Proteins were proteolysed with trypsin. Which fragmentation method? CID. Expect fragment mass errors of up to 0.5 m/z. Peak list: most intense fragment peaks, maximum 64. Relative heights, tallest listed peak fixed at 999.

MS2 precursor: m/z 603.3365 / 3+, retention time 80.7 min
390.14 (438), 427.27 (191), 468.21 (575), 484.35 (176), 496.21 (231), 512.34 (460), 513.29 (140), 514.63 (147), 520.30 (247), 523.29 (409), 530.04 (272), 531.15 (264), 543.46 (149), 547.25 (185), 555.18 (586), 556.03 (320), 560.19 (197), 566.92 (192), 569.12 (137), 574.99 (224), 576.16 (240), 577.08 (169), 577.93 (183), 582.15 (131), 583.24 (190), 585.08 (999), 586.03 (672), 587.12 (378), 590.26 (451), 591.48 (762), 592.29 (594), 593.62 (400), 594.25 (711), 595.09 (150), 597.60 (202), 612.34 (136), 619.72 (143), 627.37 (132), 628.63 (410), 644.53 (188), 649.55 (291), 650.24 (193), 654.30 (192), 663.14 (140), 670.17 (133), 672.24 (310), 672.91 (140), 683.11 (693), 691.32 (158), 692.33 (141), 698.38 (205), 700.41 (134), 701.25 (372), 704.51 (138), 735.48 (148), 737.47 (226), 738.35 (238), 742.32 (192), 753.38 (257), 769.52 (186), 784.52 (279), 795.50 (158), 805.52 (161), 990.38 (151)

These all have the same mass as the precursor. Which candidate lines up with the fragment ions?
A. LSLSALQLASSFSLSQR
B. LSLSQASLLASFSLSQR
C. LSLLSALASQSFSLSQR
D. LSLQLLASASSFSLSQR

C, namely LSLLSALASQSFSLSQR.

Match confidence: high
Interpreted peaks: 390.14: y3, 427.27: b4, 496.21: b5-H2O, 520.30: y9²⁺, 590.26: y5, 597.60: precursor-H2O³⁺, 612.34: y11²⁺, 691.32: y13²⁺, 698.38: b7, 737.47: y6, 753.38: b15²⁺, 769.52: b8